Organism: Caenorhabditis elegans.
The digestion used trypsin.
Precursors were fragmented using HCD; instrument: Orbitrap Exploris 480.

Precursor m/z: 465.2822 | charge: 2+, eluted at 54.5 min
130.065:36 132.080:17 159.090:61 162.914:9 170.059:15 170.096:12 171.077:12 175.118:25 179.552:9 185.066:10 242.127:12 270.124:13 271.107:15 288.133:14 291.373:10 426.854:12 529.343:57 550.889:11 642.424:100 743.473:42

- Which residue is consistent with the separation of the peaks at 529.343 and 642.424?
  The gap amounts to 113.081; the matching residue is leucine or isoleucine (L/I) at residue mass 113.084.

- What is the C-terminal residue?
  R, arginine.

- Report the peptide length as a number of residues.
  8 amino acid residues.

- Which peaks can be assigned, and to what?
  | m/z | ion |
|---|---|
| 175.12 | y1 |
| 529.34 | y5 |
| 642.42 | y6 |
| 743.47 | y7 |
| 288.13 | b2 |
| 270.12 | b2-H2O |
| 159.09 | imm W |

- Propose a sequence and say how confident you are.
  WTLGALLR, probability 99%

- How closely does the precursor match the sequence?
  Against the calculated m/z of 465.2820, the error is +0.4 ppm.

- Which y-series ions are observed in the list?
  y1, y5, y6 and y7.